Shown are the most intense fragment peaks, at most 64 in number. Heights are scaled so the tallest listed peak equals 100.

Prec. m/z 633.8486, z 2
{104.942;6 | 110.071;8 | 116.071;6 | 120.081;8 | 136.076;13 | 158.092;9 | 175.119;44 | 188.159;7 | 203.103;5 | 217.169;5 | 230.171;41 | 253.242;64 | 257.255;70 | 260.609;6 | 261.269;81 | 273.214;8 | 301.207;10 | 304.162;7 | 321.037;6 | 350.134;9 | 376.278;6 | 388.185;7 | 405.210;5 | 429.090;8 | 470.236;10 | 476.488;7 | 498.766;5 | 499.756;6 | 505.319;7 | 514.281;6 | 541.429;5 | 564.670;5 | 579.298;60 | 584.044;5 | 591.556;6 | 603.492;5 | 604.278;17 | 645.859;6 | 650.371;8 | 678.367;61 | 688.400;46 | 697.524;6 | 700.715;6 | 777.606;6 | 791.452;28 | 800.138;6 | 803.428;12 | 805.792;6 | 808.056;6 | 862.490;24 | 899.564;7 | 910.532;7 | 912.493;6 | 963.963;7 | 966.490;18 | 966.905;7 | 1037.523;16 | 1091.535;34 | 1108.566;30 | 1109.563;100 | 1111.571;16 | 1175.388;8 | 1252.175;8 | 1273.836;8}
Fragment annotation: y1 +R 175.119; y2 +E 304.162; y3 +T 405.210; y6 +VLA 688.400; y7 +D 803.428; y8 +Y 966.490; b1 +[+229.1629]-A 301.207; b3 +YD 579.298; b4 +V 678.367; b5 +L 791.452; b6 +A 862.490; y1-NH3 158.092; y3-NH3 388.185; a1 273.214; a4 650.371; Y immonium 136.076; cleaved tag 230.171
Peptide: [+229.1629]-AYDVLATER
Reliability: 99%
Could also be: n/a
Formula: C53[13C]4H92N13[15N]O18
Matched intensity: 37%
Cleavages seen: 8 of 8
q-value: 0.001
Neutral mass: 1265.683 Da

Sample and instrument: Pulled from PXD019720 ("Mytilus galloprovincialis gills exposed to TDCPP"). The sample was taken from Mytilus galloprovincialis. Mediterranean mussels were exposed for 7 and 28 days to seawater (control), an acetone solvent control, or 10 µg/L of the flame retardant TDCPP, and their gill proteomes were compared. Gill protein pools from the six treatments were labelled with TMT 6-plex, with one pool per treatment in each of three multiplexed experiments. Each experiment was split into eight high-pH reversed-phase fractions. Conditions of this sample: run type: fraction series; material: gills; mixed conditions: control, solvent control (acetone) and TDCPP 10 µg/L at 7 and 28 days; extract: high pH reversed-phase peptide fraction; fraction: fraction 2. Digestion protease: trypsin. Measurements were performed with LTQ Orbitrap Elite as the instrument.